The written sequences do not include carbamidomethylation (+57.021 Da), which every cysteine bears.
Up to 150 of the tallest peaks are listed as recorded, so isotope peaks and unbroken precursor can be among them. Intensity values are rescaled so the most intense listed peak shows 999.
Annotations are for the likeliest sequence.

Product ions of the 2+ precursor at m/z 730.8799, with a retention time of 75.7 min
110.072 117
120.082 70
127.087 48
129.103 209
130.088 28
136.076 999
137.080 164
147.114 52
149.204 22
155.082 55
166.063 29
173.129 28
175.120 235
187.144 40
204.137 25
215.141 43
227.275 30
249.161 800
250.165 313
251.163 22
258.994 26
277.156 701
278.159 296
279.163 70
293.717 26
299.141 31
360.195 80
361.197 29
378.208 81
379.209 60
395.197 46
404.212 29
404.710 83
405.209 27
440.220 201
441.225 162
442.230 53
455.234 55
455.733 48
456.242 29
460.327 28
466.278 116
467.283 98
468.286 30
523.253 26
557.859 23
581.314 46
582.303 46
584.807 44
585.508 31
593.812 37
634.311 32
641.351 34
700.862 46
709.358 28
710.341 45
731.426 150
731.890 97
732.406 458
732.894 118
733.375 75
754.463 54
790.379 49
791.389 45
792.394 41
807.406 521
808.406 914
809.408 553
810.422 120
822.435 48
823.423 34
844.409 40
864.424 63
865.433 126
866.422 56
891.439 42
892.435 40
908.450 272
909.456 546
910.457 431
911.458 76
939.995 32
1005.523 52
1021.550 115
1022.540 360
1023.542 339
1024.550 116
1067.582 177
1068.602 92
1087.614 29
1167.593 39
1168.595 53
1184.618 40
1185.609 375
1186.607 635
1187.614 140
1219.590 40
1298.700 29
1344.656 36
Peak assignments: 136.076 is Y immonium | 137.080 is Y immonium isotope | 175.120 is y1 | 187.144 is internal LT-CO | 215.141 is internal LT | 249.161 is a2 | 250.165 is a2 isotope | 277.156 is b2 | 278.159 is b2 isotope | 279.163 is b2 2nd isotope | 395.197 is y6-H2O++ | 404.212 is y6++ | 440.220 is b3 | 466.278 is y3 | 581.314 is y4 | 710.341 is y5 | 790.379 is y6-NH3 | 791.389 is y6-NH3 isotope | 792.394 is y6-NH3 2nd isotope | 807.406 is y6 | 891.439 is y7-NH3 | 892.435 is y7-NH3 isotope | 908.450 is y7 | 1021.550 is y8 | 1167.593 is y9-NH3 | 1168.595 is y9-NH3 isotope | 1184.618 is y9
Proposed sequence: YLYLTPQ[Deamidated]DYKR, 0.98
Mods: deamidation on Q7; Molecular formula: C69H101N15O20; Order taken from the database: Y1-L2, Y9-K10

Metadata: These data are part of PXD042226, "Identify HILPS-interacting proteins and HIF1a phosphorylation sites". Material from Homo sapiens was analysed. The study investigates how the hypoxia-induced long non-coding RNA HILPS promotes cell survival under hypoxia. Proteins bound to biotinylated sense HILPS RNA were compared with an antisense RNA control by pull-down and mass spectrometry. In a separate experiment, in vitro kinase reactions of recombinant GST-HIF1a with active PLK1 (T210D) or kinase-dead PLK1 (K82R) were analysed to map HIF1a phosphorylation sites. Conditions of this sample: material: RNA pull-down eluate; treatment: bait: biotinylated sense HILPS RNA. Proteolysis was carried out with trypsin. Mass spectrometer Q Exactive, fragmentation HCD.